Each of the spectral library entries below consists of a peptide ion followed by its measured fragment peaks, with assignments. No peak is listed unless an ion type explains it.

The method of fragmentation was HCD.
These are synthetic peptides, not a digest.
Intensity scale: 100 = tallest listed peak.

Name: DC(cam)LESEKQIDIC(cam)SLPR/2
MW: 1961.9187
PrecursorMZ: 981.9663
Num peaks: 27
175.119 9 y1
255.144 16 y2-NH3
272.171 35 y2
276.065 52 b2
385.259 8 y3
389.149 39 b3
472.287 12 y4
518.192 33 b4
587.212 9 b5-H2O
632.322 38 y5
716.253 12 b6-H2O
723.372 31 y12++
734.267 15 b6
745.403 82 y6
787.900 26 y13++
844.439 40 y14++
860.426 61 y7
924.453 64 y15++
972.958 69 precursor-H2O++
1083.562 9 y9-H2O
1101.573 100 y9
1103.498 21 b9
1218.531 36 b10
1229.667 68 y10
1358.708 40 y11
1445.748 61 y12
1574.785 26 y13
Conf.: 99%

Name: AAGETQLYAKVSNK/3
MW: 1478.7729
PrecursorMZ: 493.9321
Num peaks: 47
115.087 100 a2
129.066 9 int(AG)
129.102 42 y1-H2O
130.087 9 y1-NH3
136.076 17 Imm-Y
143.082 56 b2
147.113 15 y1
159.077 17 int(GE-CO)
187.072 40 int(GE)
200.104 10 b3
200.139 11 int(AK)
212.103 9 int(TQ-H2O)
214.155 5 int(QL-CO)
230.114 54 int(TQ)
242.151 5 int(QL)
244.130 5 y2-NH3
249.160 4 int(LY-CO)
258.109 8 int(AGE)
261.156 14 y2
270.109 13 int(GET-H2O)
277.155 5 int(LY)
288.118 13 int(GET)
341.146 11 int(ETQ-H2O)
343.198 12 int(TQL)
348.189 38 y3
359.156 6 int(ETQ)
363.204 8 int(YAK)
405.228 6 y7++
416.177 5 int(GETQ)
447.257 29 y4
461.773 6 y8++
462.272 18 int(YAKV)
516.796 9 y9-H2O++
517.291 15 y9-NH3++
557.345 6 y5-H2O
558.331 5 y5-NH3
575.354 29 y5
576.332 16 y10++
629.369 5 y6-NH3
646.391 30 y6
669.358 8 y12++
792.429 7 y7-NH3
809.453 45 y7
905.512 4 y8-NH3
922.537 27 y8
1033.572 5 y9-NH3
1050.596 5 y9
Conf.: 99%

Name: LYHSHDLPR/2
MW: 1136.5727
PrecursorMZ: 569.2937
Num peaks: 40
110.071 73 Imm-H
112.087 2 Imm-R-NH3
136.076 32 Imm-Y
175.119 16 y1
197.104 5 int(HS-CO)
207.088 3 int(HS-H2O)
225.098 30 int(HS)
249.160 19 a2
253.093 5 int(HD)
255.145 12 y2-NH3
272.172 22 y2
273.135 6 int(YH-CO)
301.129 18 int(YH)
319.174 8 y5++
340.125 13 int(SHD)
362.691 11 y6++
366.177 5 int(HDL)
368.231 3 y3-NH3
370.153 3 int(YHS-H2O)
385.256 66 y3
388.161 4 int(YHS)
396.203 13 b3-H2O
414.213 24 b3
422.215 35 y7-H2O++
431.220 44 y7++
453.209 10 int(SHDL)
477.184 9 int(HSHD)
483.253 3 y4-NH3
500.283 23 y4
503.746 5 y8-H2O++
512.752 9 y8++
620.312 3 y5-NH3
637.341 50 y5
706.363 7 y6-H2O
707.354 5 y6-NH3
724.374 100 y6
753.332 6 b6
843.422 4 y7-H2O
861.433 34 y7
1024.500 3 y8
Conf.: 99%

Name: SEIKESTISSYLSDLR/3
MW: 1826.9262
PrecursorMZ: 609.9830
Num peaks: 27
136.076 80 Imm-Y
158.093 11 y1-NH3
173.128 10 int(IS-CO)
175.119 44 y1
183.113 6 int(IS-H2O)
187.144 6 int(TI-CO)
189.087 13 a2
201.123 12 int(IS)
215.138 6 int(TI)
217.082 19 b2
223.107 14 int(SY-CO)
242.186 9 int(IK)
251.103 5 int(SY)
271.174 9 y2-NH3
288.203 100 y2
446.226 5 int(KEST)
490.261 31 y4
559.308 6 a5
585.339 10 y5-H2O
587.309 12 b5
603.347 37 y5
757.370 13 b7-H2O
766.411 16 y6
775.381 11 b7
835.436 7 y7-H2O
853.443 15 y7
940.473 18 y8
Conf.: 99%